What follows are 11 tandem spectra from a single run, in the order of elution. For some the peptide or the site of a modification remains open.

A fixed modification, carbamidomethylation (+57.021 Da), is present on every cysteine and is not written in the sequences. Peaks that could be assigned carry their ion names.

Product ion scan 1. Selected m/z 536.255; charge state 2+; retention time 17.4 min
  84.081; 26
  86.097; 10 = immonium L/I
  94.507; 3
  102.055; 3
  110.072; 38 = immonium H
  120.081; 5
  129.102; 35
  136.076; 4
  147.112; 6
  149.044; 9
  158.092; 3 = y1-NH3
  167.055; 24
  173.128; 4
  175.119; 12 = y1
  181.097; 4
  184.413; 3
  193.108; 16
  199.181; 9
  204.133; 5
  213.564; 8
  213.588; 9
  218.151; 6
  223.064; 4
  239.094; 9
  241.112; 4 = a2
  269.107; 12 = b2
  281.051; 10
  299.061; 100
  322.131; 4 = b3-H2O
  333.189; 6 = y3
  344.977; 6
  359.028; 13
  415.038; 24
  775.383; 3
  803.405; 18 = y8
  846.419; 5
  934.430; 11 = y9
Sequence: HMALGNDGTR
Match confidence: likely, 75%
Could also be: -

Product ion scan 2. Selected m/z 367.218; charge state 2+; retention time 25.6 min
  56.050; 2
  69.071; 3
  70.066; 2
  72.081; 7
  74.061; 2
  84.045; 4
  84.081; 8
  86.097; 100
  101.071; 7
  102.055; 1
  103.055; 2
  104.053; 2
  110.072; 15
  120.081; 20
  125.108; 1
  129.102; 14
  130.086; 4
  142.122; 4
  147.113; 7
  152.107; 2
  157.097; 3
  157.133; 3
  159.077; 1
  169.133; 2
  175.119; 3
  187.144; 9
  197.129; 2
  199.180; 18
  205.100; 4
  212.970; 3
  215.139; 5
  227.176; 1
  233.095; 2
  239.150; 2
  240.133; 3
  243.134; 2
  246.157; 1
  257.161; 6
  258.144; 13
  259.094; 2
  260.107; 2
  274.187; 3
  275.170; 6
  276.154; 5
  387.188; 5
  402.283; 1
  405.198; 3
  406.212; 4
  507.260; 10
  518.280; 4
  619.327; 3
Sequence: unassigned

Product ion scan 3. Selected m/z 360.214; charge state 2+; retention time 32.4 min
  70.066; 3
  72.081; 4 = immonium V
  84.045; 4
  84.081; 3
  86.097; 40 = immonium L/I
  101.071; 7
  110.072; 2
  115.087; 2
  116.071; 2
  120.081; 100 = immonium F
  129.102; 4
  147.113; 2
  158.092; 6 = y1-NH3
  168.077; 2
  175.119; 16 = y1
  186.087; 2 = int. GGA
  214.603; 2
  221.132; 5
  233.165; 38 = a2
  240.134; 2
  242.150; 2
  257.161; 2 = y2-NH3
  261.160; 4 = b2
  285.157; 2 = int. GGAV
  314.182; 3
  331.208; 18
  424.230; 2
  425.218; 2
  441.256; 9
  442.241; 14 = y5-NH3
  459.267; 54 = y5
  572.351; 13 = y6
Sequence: FLGGAVR
Match confidence: toss-up, 50%
Could also be: -

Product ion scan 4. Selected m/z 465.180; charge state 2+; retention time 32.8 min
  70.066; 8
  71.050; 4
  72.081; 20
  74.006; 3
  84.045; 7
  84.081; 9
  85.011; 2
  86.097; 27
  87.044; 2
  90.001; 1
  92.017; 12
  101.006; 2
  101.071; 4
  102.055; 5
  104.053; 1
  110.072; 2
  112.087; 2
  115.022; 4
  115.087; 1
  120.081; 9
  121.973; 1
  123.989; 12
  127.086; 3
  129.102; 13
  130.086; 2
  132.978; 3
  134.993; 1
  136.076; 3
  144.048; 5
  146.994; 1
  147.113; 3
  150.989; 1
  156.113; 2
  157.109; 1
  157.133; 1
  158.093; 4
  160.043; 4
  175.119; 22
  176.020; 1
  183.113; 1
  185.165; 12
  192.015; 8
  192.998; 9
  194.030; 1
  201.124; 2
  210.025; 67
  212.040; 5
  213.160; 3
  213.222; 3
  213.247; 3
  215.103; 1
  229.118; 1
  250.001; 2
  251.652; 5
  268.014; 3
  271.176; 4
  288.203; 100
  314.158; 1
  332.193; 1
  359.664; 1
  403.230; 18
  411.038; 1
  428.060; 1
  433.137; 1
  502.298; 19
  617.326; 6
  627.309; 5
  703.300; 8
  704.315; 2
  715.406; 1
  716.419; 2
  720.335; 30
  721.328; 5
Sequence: not identified

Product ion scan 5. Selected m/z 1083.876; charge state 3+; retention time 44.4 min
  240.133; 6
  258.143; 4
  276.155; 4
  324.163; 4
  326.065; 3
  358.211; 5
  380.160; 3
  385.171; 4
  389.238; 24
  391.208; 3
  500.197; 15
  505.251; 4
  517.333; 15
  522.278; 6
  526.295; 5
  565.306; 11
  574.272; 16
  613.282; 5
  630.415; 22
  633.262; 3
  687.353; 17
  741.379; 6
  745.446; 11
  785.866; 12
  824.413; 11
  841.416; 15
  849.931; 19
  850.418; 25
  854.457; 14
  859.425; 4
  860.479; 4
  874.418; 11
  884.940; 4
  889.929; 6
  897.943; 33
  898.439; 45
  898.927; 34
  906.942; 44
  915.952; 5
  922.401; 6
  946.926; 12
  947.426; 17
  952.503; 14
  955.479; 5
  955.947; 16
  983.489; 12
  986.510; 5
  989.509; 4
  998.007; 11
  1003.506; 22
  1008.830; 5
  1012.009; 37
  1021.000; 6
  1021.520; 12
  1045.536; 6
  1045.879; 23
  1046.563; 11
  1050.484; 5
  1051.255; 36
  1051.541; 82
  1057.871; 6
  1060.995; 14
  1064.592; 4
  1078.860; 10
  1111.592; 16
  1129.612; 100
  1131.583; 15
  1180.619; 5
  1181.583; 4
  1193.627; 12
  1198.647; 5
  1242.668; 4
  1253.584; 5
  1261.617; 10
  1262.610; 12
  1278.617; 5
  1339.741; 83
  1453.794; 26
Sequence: unassigned

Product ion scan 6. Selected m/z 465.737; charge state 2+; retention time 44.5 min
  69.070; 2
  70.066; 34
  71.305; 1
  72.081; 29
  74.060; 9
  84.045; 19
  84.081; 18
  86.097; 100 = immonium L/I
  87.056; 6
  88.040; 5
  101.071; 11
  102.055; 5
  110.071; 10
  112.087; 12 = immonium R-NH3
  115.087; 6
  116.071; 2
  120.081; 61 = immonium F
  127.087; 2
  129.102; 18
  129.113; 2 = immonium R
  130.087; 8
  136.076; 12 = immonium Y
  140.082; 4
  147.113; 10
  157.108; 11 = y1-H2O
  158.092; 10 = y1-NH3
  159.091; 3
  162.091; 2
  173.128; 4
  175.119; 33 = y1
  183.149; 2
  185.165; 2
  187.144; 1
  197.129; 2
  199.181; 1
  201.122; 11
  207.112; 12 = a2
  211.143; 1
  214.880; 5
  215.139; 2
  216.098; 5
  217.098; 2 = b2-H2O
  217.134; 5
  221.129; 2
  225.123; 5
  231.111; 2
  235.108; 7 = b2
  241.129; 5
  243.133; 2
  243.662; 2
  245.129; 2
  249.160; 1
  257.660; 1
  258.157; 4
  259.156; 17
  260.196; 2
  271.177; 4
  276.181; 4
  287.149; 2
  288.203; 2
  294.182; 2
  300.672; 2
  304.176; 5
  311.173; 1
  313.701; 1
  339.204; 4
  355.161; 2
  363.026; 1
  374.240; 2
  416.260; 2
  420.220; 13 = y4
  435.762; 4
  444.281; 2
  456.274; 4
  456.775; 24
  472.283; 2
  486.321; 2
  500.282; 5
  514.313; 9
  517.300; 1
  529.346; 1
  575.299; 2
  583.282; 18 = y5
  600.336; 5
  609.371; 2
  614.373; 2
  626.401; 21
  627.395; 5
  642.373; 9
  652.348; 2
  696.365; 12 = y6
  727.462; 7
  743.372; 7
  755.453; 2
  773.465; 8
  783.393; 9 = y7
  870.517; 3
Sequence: FSLYSSAR
Match confidence: very likely, 85%
Could also be: -
Chemical formula: C42H63N11O13
Matched intensity: 41%
Bond coverage: 5 of 7
Likely also present: RFPLQLR, 2+, precursor 465.29. Ions: y2 (288.203), b2 (304.176), y3 (416.260), b4 (514.313), y4 (529.346), y5 (626.401), b5 (642.373), b6 (755.453), y6 (773.465)

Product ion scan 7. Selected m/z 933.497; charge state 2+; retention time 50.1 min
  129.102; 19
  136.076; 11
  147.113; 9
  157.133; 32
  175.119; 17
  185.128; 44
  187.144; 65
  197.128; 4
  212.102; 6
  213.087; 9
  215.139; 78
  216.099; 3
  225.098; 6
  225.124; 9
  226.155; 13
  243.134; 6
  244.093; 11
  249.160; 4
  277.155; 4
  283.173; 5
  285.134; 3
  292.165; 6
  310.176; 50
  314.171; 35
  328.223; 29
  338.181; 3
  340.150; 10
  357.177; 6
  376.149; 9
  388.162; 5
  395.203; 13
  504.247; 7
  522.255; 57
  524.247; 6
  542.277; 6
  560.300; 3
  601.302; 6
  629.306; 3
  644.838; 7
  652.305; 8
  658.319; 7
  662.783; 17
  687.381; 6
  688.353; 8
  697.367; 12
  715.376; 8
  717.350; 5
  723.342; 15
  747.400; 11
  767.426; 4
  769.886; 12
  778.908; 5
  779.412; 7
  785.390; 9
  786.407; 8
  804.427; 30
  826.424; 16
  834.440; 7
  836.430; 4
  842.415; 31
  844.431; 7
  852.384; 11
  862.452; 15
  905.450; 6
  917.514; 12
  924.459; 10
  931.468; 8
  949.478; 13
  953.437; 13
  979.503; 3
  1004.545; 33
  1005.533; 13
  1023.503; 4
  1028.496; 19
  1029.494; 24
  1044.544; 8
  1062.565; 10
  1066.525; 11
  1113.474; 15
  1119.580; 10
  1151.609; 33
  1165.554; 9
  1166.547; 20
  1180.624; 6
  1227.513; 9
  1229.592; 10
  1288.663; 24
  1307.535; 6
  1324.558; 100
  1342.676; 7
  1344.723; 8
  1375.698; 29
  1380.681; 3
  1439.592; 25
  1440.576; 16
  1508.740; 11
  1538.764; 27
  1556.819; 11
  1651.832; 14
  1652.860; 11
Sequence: no confident match
Several fragments fit a peptide of similar m/z: ALEIDPNCTEAQEGYR, 2+, precursor 933.42. Ions: y1 (175.119), b2 (185.128), b3 (314.171), y2 (338.181), y3 (395.203), y4 (524.247), y5 (652.305), y6 (723.342), y7 (852.384), y8 (953.437), y10 (1227.513), y11 (1324.558), y12 (1439.592)

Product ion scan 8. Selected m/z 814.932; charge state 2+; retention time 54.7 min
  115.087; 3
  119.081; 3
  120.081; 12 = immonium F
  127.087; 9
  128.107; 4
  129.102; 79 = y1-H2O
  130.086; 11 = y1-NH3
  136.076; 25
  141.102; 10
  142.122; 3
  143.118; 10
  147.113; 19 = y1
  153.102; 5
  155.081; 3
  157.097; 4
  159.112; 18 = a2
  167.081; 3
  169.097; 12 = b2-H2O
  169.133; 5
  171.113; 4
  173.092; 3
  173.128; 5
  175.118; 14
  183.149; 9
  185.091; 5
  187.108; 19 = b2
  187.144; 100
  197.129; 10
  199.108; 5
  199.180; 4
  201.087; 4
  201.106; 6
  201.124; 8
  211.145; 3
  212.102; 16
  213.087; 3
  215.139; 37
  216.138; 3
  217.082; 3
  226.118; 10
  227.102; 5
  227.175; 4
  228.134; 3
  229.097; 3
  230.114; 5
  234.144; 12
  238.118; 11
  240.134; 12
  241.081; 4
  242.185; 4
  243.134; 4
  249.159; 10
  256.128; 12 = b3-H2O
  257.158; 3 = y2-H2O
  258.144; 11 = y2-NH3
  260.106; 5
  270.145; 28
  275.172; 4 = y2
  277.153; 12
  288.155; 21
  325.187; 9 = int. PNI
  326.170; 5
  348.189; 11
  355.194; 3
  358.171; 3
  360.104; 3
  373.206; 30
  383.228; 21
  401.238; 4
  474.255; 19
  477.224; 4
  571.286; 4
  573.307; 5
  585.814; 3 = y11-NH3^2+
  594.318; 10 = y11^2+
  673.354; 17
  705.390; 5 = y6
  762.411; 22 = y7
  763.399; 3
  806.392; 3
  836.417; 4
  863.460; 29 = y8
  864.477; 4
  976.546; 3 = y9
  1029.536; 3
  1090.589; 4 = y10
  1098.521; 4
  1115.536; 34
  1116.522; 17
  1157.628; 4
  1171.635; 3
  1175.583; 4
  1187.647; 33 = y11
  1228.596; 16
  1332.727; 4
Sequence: VSSPAPNITGPSFVQK
Match confidence: very likely, 90%
Could also be: -
Chemical formula: C73H117N19O23
Matched intensity: 31%
Bond coverage: 9 of 15

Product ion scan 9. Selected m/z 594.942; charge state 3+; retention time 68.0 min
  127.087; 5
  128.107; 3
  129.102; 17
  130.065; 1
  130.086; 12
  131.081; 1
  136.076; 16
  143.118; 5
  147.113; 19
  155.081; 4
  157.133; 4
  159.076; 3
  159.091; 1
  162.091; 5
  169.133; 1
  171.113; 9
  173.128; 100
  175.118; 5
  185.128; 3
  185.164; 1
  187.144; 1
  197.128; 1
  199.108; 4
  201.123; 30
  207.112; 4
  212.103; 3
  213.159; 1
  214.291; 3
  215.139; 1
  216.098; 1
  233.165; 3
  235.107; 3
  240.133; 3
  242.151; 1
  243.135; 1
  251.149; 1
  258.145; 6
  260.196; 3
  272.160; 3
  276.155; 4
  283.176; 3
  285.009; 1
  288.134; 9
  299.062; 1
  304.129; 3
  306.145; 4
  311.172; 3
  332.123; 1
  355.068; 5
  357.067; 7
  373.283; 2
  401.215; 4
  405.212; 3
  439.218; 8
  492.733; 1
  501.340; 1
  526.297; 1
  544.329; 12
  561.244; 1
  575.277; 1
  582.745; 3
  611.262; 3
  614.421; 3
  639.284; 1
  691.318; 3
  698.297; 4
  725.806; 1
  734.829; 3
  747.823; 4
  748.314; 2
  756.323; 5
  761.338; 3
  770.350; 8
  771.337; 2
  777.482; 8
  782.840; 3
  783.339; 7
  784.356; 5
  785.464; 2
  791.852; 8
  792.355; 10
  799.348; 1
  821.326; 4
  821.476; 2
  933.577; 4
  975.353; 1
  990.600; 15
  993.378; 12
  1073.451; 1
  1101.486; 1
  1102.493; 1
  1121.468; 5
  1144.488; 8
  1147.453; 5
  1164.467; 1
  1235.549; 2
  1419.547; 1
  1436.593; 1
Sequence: no reliable match

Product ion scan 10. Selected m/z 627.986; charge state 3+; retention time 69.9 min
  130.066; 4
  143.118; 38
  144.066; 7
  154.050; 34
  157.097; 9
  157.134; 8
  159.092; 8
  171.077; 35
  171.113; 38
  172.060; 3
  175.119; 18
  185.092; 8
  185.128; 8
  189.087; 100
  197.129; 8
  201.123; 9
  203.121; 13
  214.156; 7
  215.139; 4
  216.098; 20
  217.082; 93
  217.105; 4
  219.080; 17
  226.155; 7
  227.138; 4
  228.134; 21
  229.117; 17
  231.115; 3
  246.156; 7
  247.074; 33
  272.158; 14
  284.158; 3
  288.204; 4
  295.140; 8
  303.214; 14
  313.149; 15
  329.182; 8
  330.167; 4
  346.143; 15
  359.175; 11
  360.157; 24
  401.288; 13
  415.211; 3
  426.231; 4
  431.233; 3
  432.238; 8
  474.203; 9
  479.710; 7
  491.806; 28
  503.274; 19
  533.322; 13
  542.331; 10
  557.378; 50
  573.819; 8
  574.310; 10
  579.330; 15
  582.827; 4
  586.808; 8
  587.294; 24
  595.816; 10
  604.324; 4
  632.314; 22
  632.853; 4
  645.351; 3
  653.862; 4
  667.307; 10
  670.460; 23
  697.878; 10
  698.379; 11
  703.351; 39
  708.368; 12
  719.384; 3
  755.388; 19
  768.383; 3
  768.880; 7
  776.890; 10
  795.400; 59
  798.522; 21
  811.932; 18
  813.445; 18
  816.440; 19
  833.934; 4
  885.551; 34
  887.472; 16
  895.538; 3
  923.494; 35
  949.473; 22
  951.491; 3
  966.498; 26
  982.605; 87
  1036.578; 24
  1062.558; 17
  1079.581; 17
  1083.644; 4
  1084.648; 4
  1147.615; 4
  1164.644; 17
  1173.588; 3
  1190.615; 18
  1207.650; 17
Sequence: no peptide assigned
Several fragments fit a peptide of similar m/z: AVCM[Oxidation]LSNTTAIAEAWAR, 3+, precursor 627.64. Ions: b2 (171.113), y1 (175.119), y2 (246.156), y3 (432.238), y4 (503.274), y5 (632.314), y6 (703.351), y7 (816.440), y8 (887.472)

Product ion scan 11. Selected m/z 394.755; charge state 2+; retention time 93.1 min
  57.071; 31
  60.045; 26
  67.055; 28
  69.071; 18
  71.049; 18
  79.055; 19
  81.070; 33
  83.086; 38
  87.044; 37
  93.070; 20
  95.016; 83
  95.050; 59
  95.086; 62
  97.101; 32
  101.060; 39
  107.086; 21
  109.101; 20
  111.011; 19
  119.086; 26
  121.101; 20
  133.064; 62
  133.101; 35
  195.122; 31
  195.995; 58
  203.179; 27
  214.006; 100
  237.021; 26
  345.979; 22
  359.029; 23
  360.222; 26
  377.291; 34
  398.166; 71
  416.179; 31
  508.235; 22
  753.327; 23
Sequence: no reliable match

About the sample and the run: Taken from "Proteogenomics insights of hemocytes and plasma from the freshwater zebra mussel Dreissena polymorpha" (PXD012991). The sample is from Dreissena polymorpha. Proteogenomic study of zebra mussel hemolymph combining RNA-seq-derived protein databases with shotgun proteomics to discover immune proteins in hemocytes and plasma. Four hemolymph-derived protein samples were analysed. The protein sample was treated with trypsin for digestion. The instrument was Q Exactive.